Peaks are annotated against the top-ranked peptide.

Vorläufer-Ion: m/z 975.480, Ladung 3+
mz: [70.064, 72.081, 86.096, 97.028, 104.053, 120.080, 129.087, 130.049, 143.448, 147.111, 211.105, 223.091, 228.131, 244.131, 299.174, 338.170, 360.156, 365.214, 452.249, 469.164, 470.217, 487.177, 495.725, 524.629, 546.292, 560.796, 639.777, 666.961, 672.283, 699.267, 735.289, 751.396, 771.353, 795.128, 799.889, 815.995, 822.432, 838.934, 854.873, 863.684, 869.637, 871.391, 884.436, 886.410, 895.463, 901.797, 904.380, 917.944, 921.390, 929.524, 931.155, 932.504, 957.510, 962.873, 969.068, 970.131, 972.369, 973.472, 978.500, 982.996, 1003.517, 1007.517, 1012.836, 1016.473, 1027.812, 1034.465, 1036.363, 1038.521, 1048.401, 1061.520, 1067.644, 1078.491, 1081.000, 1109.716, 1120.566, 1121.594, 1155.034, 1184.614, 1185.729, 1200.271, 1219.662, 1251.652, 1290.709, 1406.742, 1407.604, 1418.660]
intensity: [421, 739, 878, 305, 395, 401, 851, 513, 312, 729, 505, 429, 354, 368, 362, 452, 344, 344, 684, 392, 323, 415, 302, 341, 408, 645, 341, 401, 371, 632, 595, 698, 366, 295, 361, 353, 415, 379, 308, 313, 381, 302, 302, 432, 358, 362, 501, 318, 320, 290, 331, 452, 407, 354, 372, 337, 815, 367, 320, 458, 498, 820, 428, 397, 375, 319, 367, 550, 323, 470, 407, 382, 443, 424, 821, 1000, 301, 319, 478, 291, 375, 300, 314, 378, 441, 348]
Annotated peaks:
* 72.081 = immonium V
* 86.096 = immonium L/I
* 120.080 = immonium F
* 147.111 = y1
* 365.214 = y3
* 452.249 = y4
* 469.164 = b4-H2O
* 487.177 = b4
* 560.796 = y11++
* 735.289 = b6
* 751.396 = y7
* 822.432 = y8
* 921.390 = b8
* 1007.517 = y10
* 1016.473 = b9-H2O
* 1034.465 = b9
* 1219.662 = y12
* 1290.709 = y13
Putative peptide: ENDQTFSVIDEQLDAVLNAAGIESFAK 90%
Modifications: none; Molecular formula: C127H198N32O47; Explained intensity: 25%; From protein: Triosephosphate isomerase (tpiA, G4T1R5); Protein positions: 134-160; Organism: Methylotuvimicrobium alcaliphilum; Precursor neutral mass: 2923.418 Da; Stretches of unproven order: E1-Q4, T5-F6, S7-V8, D10-D14, N18-A19, G21-E23, F25-A26

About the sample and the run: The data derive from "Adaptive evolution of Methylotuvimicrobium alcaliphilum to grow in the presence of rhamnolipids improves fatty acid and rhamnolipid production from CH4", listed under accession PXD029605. Material from Methylotuvimicrobium alcaliphilum 20Z was analysed. The study asks how a Methylotuvimicrobium alcaliphilum strain adapted by laboratory evolution to tolerate rhamnolipids differs from its parent when grown on methane without rhamnolipids. The wild-type and adapted (DASS) strains were grown in triplicate in Pi medium under methane–air, and cells were harvested at 24 and 48 h for whole-proteome analysis. Proteomic results were combined with metabolite and fatty acid measurements. Batch cultures in 10 ml Pi medium (3% NaCl) under methane:air at 30°C; cells harvested at 24 and 48 h, stored at −80°C; whole-proteome digestion and LC-MS/MS per published protocol; label-free NSAF quantification. The proteins had been digested by trypsin. Source instrument: 6550 iFunnel Q-TOF LC/MS.